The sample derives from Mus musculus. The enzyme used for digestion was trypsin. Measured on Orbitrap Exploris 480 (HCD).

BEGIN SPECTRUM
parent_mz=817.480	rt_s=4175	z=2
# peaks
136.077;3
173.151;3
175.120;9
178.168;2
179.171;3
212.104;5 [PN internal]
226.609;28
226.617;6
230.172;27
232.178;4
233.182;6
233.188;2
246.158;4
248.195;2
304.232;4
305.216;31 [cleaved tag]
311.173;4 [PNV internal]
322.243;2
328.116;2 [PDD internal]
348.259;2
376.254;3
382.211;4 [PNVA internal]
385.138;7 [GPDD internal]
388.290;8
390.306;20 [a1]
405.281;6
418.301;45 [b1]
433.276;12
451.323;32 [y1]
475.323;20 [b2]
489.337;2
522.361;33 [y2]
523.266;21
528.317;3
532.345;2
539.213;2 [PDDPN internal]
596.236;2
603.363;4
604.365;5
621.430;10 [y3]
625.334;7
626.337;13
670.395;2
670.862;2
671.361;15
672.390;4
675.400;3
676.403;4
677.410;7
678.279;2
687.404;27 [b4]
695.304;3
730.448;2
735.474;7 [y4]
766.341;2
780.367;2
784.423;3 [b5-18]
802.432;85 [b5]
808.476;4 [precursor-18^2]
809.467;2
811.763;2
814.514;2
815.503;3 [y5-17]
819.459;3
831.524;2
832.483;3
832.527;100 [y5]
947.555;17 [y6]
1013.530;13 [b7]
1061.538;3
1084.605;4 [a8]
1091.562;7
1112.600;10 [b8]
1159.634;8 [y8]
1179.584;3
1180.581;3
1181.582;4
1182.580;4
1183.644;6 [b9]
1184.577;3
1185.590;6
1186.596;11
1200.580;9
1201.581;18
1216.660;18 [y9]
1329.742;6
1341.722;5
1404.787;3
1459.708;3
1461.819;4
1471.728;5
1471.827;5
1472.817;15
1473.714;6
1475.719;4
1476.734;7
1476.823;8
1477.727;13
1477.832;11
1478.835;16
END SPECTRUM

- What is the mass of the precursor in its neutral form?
  1632.945 Da, which is the difference m/z − 1.00728 multiplied by 2.

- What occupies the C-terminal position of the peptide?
  Lysine, i.e. K.

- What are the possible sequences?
  (tmtpro)-LGPDDPNVAK(tmtpro) - confident